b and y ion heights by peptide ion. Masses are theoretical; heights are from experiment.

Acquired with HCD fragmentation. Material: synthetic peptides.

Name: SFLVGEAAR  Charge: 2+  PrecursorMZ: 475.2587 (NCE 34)
<pre>
175.119 (13%) y1
235.108 (70%) b2
246.156 (2%) y2
317.193 (14%) y3
348.192 (22%) b3
446.236 (6%) y4
503.257 (100%) y5
602.326 (81%) y6
715.410 (56%) y7
</pre>

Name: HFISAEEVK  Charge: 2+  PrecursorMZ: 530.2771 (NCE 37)
<pre>
147.113 (53%) y1
246.181 (42%) y2
285.135 (100%) b2
375.224 (11%) y3
398.219 (16%) b3
485.251 (9%) b4
504.266 (9%) y4
556.288 (15%) b5
575.304 (8%) y5
662.336 (27%) y6
685.330 (30%) b6
775.420 (40%) y7
814.373 (31%) b7
913.441 (3%) b8
922.488 (29%) y8
</pre>

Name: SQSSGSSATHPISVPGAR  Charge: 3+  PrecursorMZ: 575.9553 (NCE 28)
<pre>
216.098 (38%) b2
303.130 (5%) b3
398.737 (4%) y8(2+)
400.230 (8%) y4
467.267 (3%) y9(2+)
499.299 (1%) y5
517.791 (2%) y10(2+)
553.309 (2%) y11(2+)
586.331 (4%) y6
596.825 (5%) y12(2+)
640.341 (6%) y13(2+)
668.852 (18%) y14(2+)
699.415 (1%) y7
712.368 (28%) y15(2+)
755.884 (100%) y16(2+)
796.468 (23%) y8
933.526 (3%) y9
1034.574 (2%) y10
</pre>

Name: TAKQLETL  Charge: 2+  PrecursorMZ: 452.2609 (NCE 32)
<pre>
132.102 (100%) y1
173.092 (28%) b2
233.150 (81%) y2
301.187 (10%) b3
386.714 (7%) b7(2+)
429.246 (30%) b4
542.330 (31%) b5
671.372 (34%) b6
731.430 (22%) y6
772.420 (12%) b7
</pre>

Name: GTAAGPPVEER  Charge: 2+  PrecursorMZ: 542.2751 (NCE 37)
<pre>
159.076 (8%) b2
175.119 (14%) y1
230.114 (9%) b3
301.151 (4%) b4
304.162 (21%) y2
315.166 (11%) y5(2+)
358.172 (2%) b5
363.693 (49%) y6(2+)
392.203 (3%) y7(2+)
433.204 (7%) y3
532.273 (7%) y4
552.278 (3%) b7
629.325 (66%) y5
726.378 (76%) y6
783.400 (100%) y7
854.437 (42%) y8
925.474 (16%) y9
</pre>

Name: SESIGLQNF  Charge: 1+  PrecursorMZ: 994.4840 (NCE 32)
<pre>
166.086 (60%) y1
217.082 (65%) b2
280.129 (45%) y2
304.114 (100%) b3
408.188 (56%) y3
417.198 (10%) b4
474.219 (59%) b5
521.272 (10%) y4
578.293 (11%) y5
587.304 (29%) b6
691.377 (16%) y6
715.362 (9%) b7
</pre>

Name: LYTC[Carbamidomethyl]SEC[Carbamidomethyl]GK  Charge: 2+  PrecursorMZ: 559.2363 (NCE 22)
<pre>
204.134 (3%) y2
277.155 (44%) b2
364.165 (3%) y3
378.202 (8%) b3
421.163 (30%) y7(2+)
493.208 (2%) y4
502.694 (12%) y8(2+)
538.233 (2%) b4
580.240 (10%) y5
740.270 (19%) y6
841.318 (100%) y7
1004.381 (10%) y8
</pre>

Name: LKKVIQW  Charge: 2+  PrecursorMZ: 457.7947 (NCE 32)
<pre>
205.097 (100%) y1
242.186 (26%) b2
333.156 (23%) y2
370.281 (11%) b3
401.253 (15%) y6(2+)
469.350 (52%) b4
582.434 (29%) b5
673.403 (72%) y5
710.492 (44%) b6
801.498 (55%) y6
</pre>

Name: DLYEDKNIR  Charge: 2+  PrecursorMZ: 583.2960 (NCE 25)
<pre>
175.119 (7%) y1
229.118 (25%) b2
288.203 (2%) y2
323.188 (1%) y5(2+)
387.709 (4%) y6(2+)
392.182 (10%) b3
402.246 (7%) y3
469.241 (100%) y7(2+)
521.224 (3%) b4
525.783 (41%) y8(2+)
530.341 (15%) y4
636.251 (3%) b5
645.368 (17%) y5
774.410 (22%) y6
937.474 (19%) y7
991.473 (2%) b8
</pre>